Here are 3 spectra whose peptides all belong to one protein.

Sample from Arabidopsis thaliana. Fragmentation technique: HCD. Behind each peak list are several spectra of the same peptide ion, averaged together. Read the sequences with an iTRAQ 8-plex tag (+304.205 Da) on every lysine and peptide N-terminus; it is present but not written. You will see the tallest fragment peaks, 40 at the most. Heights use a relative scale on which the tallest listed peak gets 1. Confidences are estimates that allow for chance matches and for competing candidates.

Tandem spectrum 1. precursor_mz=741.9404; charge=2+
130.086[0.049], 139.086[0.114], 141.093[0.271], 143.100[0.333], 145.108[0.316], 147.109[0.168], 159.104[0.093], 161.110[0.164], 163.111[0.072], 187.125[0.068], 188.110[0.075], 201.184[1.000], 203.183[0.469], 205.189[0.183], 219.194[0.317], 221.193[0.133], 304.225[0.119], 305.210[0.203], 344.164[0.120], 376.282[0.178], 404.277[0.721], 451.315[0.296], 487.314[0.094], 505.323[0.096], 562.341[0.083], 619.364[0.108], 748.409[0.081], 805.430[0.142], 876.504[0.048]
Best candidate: VTNEGVQK - near certain
Fragment assignments:
305.210 intact tag
376.282 a1
404.277 b1
451.315 y1
487.314 b2-H2O
505.323 b2
562.341 y2-NH3
619.364 b3
748.409 b4
805.430 b5

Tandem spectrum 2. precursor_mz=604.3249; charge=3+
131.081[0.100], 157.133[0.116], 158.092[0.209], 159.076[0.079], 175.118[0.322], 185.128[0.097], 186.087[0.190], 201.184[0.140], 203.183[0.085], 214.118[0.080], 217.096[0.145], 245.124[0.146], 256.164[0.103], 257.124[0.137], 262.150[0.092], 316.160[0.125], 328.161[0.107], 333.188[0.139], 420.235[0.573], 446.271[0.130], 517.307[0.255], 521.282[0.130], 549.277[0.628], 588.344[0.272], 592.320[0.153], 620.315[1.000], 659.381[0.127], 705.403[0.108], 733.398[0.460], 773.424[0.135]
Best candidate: DEALFSANAAALASR - near certain
Fragment assignments:
131.081 int. SA-CO
157.133 int. AL-CO
158.092 y1-NH3
159.076 int. SA
175.118 y1
185.128 int. AL
186.087 int. AN
214.118 int. AAA
245.124 y2-NH3
256.164 int. AAL
257.124 int. ANA
262.150 y2
316.160 y3-NH3
328.161 int. ANAA
333.188 y3
420.235 b1
446.271 y4
517.307 y5
521.282 a2
549.277 b2
588.344 y6
592.320 a3
620.315 b3
659.381 y7
705.403 a4
733.398 b4
773.424 y8

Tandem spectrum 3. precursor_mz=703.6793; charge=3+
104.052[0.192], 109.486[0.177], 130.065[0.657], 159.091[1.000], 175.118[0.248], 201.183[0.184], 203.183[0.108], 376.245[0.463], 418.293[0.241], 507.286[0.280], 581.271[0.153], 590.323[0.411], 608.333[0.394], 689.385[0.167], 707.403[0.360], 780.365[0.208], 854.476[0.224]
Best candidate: AMTVFWSAMAQSMTSR - near certain
Fragment assignments:
104.052 Imm-M
159.091 Imm-W
175.118 y1
376.245 b1
507.286 b2
581.271 y5
590.323 b3-H2O
608.333 b3
689.385 b4-H2O
707.403 b4
780.365 y7
854.476 b5

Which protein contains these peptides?
5-methyltetrahydropteroyltriglutamate--homocysteine methyltransferase 1 (MS1, O50008).

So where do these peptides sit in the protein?
DEALFSANAAALASR (373-387), VTNEGVQK (393-400), AMTVFWSAMAQSMTSR (537-552).

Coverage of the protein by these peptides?
Of the 765 residues in the protein, the peptides cover 39, or 5%.